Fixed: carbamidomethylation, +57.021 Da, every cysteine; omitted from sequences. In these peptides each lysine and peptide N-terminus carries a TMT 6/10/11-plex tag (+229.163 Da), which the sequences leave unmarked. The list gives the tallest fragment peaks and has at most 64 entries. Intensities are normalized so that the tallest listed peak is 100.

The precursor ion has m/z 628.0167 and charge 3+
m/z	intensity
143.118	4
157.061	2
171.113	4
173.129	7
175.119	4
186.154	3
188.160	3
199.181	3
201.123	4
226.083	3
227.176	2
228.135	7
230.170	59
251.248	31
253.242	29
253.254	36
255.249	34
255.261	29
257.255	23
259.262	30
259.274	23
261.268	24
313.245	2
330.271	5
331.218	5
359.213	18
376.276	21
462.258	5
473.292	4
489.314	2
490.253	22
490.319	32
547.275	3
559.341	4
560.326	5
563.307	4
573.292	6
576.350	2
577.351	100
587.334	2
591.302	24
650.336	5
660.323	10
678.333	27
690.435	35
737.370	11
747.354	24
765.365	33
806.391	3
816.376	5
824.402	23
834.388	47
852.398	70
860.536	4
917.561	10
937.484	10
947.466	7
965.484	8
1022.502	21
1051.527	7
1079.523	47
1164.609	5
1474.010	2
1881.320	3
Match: EMTSSSIGGLLSNK (almost certain)
Chemical formula: C74[13C]8H142N18[15N]2O27S
Calculated monoisotopic mass: 1881.0283 Da
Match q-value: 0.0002
Residues whose order the peaks leave open: none
Assigned peaks:
376.28 → y(1)+
490.32 → y(2)+
577.35 → y(3)+
690.44 → y(4)+
860.54 → y(6)+
917.56 → y(7)+
559.34 → y(9)++
359.21 → b(1)+
490.25 → b(2)+
591.30 → b(3)+
678.33 → b(4)+
765.37 → b(5)+
852.40 → b(6)+
965.48 → b(7)+
1022.50 → b(8)+
1079.52 → b(9)+
473.29 → y(2)-NH3+
560.33 → y(3)-NH3+
573.29 → b(3)-H2O+
660.32 → b(4)-H2O+
747.35 → b(5)-H2O+
834.39 → b(6)-H2O+
947.47 → b(7)-H2O+
331.22 → a(1)+
462.26 → a(2)+
563.31 → a(3)+
650.34 → a(4)+
737.37 → a(5)+
824.40 → a(6)+
937.48 → a(7)+
1051.53 → a(9)+
143.12 → internal-IG-CO
171.11 → internal-IG
173.13 → internal-SI-CO
199.18 → internal-LL-CO
201.12 → internal-SI
227.18 → internal-LL
228.14 → internal-IGG
230.17 → tag ion

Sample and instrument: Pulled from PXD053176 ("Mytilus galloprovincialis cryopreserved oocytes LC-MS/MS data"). Organism: Mytilus galloprovincialis. Experimental condition: material: oocytes; multiplexed conditions: seawater control, DMSO 1.5 M, ethylene glycol 1.5 M, each cryoprotectant with flash freezing or monitored slow freezing; fraction: 6. Protease for the digest: trypsin. Note that the instrument was LTQ Orbitrap Elite.